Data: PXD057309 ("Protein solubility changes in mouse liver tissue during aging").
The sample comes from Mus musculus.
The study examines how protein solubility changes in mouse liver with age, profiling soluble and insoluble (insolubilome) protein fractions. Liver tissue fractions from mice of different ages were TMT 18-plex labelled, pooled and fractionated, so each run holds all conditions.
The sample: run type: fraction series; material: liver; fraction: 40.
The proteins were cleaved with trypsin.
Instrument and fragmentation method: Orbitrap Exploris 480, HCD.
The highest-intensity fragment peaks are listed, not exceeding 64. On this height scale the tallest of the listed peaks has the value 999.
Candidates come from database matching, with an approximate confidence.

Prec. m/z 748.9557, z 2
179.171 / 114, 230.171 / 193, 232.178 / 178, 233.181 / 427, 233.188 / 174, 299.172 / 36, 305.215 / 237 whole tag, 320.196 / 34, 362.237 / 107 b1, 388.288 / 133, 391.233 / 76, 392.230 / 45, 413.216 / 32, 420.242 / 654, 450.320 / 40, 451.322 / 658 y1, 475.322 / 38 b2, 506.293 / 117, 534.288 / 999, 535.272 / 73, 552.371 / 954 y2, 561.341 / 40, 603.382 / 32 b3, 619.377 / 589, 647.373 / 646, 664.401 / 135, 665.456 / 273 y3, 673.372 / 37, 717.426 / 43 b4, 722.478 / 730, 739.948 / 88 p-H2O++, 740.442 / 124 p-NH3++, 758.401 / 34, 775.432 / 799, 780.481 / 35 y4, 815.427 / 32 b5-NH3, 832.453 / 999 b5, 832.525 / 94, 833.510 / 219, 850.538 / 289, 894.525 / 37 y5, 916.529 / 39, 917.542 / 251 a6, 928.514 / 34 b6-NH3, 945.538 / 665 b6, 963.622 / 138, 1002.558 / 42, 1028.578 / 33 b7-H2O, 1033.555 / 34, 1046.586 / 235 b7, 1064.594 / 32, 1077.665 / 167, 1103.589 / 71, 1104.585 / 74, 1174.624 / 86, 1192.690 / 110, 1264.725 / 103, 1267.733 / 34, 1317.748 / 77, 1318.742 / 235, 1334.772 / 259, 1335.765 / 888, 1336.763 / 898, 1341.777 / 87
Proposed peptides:
#1 [TMTpro]-GIQNDLTK[TMTpro] | 98%
PTMs: a TMTpro tag on the N-terminus and a TMTpro tag on K8
Elemental formula: C53[13C]14H115N13[15N]4O20
Bond coverage: 7 of 7
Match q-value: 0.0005
Protein match: Caveolae-associated protein 2 (Cavin2, Q63918)
Protein positions: 92-99
Species: Mus musculus
Precursor neutral mass: 1495.897 Da
Probably mixed in: [TMTpro]-DNIQGITK[TMTpro]/2 at m/z 748.95, with b2 534.288, b3 647.373, y4 722.478, b4 775.432, y5 850.538, y6 963.622, y7 1077.665